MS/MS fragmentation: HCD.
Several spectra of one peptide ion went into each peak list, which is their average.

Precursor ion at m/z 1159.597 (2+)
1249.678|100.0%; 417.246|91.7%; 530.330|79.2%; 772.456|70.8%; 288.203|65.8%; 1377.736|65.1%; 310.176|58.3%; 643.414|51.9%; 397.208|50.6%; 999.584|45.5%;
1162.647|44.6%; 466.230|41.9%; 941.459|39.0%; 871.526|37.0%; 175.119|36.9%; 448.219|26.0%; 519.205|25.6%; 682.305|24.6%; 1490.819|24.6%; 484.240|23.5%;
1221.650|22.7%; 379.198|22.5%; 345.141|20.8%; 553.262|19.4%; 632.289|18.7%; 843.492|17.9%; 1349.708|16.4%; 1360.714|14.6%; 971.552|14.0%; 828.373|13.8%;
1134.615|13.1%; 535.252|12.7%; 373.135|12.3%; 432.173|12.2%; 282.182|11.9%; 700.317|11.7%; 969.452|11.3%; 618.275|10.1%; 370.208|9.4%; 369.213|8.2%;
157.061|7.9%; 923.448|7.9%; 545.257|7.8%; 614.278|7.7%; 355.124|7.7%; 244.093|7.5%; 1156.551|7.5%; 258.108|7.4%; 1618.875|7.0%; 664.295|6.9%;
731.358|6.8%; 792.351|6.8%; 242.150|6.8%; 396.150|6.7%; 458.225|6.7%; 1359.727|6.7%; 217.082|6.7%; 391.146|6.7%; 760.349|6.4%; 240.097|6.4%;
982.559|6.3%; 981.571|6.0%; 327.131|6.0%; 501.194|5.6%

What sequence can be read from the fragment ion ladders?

The precursor appears at m/z 1159.597 with charge 2+; its neutral mass is 2317.179 Da.

The y series is read from the C-terminus and starts from water plus a proton (19.018):
y1 175.119: +156.101 = R
y2 288.203: +113.084 = L/I
y3 417.246: +129.043 = E
y4 530.330: +113.084 = L/I
y5 643.414: +113.084 = L/I
y6 772.456: +129.042 = E
y7 871.526: +99.070 = V
y8 999.584: +128.058 = Q
y9 1162.647: +163.063 = Y
y10 1249.678: +87.031 = S
y11 1377.736: +128.058 = Q
y12 1490.819: +113.083 = L/I
y13 1618.875: +128.056 = Q
Step from the final y ion to the whole peptide (MH+): 699.31 = a gap, left open

b ions, from the N-terminus, starting at a proton (1.007):
b? 310.176: +309.169 = a gap, left open
b? 397.208: +87.032 = S
b? 484.240: +87.032 = S
b? 700.317: +216.077 = a mass that would fit C + L/I, or D + T, or E + S
b? 828.373: +128.056 = Q
b? 941.459: +113.086 = L/I
b? 1156.551: +215.092 = a mass that would fit N + T, or Q + S

What the steps support is <gap 309.169>SS<gap 216.077>QLQSYQVELLELR; they leave the rest open. L stands for leucine or isoleucine, which have the same mass.

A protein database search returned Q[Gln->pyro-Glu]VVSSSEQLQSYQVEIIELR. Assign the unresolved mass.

309.169 Da is Q[Gln->pyro-Glu]VV, whose residues add up to 309.169.
216.077 Da is SE, whose residues add up to 216.075.
Peptide mass: 2317.180 Da (calculated).

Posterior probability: 0.99
Peak assignments: 175.119 = y1; 288.203 = y2; 417.246 = y3; 530.330 = y4; 643.414 = y5; 772.456 = y6; 871.526 = y7; 999.584 = y8; 1162.647 = y9; 1249.678 = y10; 1377.736 = y11; 1490.819 = y12; 1618.875 = y13; 310.176 = b3; 397.208 = b4; 484.240 = b5; 700.317 = b7; 828.373 = b8; 941.459 = b9; 1156.551 = b11; 981.571 = y8-H2O; 982.559 = y8-NH3; 1359.727 = y11-H2O; 1360.714 = y11-NH3; 379.198 = b4-H2O; 466.230 = b5-H2O; 553.262 = b6-H2O; 682.305 = b7-H2O; 923.448 = b9-H2O; 282.182 = a3; 369.213 = a4; 217.082 = int SE; 240.097 = int EQ-H2O; 242.150 = int QL; 258.108 = int EQ; 327.131 = int SEQ-H2O; 345.141 = int SEQ; 370.208 = int QLQ; 391.146 = int SSSE; 432.173 = int SSEQ; 458.225 = int SEQL